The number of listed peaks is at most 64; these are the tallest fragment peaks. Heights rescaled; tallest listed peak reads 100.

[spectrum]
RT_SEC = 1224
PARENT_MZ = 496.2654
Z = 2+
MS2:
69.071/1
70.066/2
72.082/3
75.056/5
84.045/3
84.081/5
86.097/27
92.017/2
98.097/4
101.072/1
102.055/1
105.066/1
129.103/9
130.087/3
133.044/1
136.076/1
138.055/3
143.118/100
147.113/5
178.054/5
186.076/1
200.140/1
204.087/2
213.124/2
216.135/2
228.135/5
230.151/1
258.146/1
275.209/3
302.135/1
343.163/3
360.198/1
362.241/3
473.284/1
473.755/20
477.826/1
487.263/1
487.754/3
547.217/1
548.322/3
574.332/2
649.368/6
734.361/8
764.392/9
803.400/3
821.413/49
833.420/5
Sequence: [Carbamidomethyl]-IGDTWSKK
Confidence: 0.80
Ion assignments: {"143.118": "a1+", "821.413": "y7+", "86.097": "imm L/I", "764.392": "y6+", "129.103": "y1-H2O+", "649.368": "y5+", "228.135": "b2+", "84.081": "imm K-NH3", "147.113": "y1+", "803.400": "y7-H2O+", "130.087": "y1-NH3+", "343.163": "b3+", "362.241": "y3+", "487.754": "p-NH3++", "275.209": "y2+", "548.322": "y4+", "216.135": "int SK", "200.140": "a2+", "487.263": "p-H2O++"}

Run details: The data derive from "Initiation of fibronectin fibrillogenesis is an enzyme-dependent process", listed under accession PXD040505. The sample comes from Homo sapiens. Proteins were subjected to digestion with trypsin. Fragmented using HCD.